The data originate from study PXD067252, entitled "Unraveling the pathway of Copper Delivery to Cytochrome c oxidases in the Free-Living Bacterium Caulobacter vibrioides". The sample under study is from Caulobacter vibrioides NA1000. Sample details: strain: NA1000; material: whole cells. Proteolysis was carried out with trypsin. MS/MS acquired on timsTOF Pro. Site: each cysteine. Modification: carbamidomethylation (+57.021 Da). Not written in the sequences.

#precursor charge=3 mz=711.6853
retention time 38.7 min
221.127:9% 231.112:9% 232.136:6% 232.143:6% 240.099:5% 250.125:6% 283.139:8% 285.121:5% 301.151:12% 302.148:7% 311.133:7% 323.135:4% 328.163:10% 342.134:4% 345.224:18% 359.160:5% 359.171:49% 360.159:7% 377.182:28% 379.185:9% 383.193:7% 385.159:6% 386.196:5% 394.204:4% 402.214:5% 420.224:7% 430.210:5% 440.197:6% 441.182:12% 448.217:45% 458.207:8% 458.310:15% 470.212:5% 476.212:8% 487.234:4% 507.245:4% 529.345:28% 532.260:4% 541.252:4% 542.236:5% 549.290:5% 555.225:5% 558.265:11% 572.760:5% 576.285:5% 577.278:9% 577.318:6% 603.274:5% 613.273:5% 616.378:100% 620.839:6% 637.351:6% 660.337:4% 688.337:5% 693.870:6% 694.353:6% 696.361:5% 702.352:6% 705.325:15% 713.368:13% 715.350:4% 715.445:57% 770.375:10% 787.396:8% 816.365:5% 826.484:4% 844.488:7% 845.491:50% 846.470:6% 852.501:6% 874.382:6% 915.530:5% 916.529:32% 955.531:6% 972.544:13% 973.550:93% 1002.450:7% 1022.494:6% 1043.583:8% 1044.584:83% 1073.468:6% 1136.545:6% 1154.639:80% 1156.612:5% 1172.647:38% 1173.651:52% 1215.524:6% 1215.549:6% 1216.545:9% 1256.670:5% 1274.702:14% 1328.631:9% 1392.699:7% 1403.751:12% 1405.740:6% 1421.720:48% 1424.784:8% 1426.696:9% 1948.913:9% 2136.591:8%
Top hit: AIETGSFVLAAAQGGFHEDGR
Est. probability: 90%
Modifications: none
Chemical formula: C93H141N27O31
Calculated monoisotopic mass: 2132.0287 Da
Mass error: +2.5 ppm
Explained intensity: 8%
Cleavages seen: 10 of 20
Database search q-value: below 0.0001
Precursor neutral mass: 2132.034 Da
Residues whose order the peaks leave open: A1-I2, E3-V8, G14-F16, E18-D19, G20-R21
Ion assignments: y2 (232.143), y4-18 (458.207), y4 (476.212), b6-18 (541.252), y11^2 (572.760), y5 (613.273), b7-18 (688.337), b8-18 (787.396), y8 (874.382), y9 (1002.450), y20-18^2 (1022.494), y10 (1073.468), y12 (1215.549), y12 13C (1216.545), y13 (1328.631), y19 (1948.913)
Likely interfering peptide: FTQAGAEVSALLGR [z=2] - y3 (345.224), b3 (377.182), b4 (448.217), y4 (458.310), y5 (529.345), y6 (616.378), b7 (705.325), y7 (715.445), y8 (844.488), y9 (915.530), y10 (972.544), y11 (1043.583)